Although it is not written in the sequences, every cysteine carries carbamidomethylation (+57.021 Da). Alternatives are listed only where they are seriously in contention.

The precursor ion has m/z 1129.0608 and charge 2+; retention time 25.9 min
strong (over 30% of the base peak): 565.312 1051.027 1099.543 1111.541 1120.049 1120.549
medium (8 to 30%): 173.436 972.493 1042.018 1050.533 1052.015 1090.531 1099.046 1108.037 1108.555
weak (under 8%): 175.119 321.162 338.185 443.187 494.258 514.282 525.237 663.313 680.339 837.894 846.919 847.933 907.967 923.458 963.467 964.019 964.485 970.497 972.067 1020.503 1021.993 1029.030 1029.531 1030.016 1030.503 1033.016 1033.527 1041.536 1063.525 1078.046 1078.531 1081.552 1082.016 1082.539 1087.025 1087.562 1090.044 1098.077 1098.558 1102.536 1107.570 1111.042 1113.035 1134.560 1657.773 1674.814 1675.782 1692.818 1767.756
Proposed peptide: [Acetyl]-DREVAPAWRPNGSVDVQYR [80%]
Precursor neutral mass: 2256.107 Da
Fragment matches: 175.119 is y1 | 321.162 is y2-NH3 | 338.185 is y2 | 443.187 is b3 | 525.237 is b4-NH3 | 565.312 is y4 | 663.313 is y5-NH3 | 680.339 is y5 | 837.894 is b15-H2O²⁺ | 846.919 is b15²⁺ | 907.967 is y16²⁺ | 923.458 is y8 | 963.467 is y17-H2O²⁺ | 972.493 is y17²⁺ | 1033.016 is b18-H2O²⁺ | 1033.527 is b18-H2O²⁺ isotope | 1041.536 is y18-H2O²⁺ | 1042.018 is b18²⁺ | 1050.533 is y18²⁺ | 1051.027 is y18²⁺ isotope | 1120.049 is precursor-H2O²⁺ | 1120.549 is precursor-NH3²⁺ | 1134.560 is y10 | 1674.814 is b15-H2O | 1675.782 is b15-NH3 | 1692.818 is b15

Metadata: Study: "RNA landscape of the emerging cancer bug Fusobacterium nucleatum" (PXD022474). The biological material was derived from Fusobacterium nucleatum subsp. nucleatum ATCC 23726. Sample details: strain: ATCC 23726. Cleavage enzyme: trypsin. The instrument in this experiment was Orbitrap Fusion; ions were fragmented by HCD.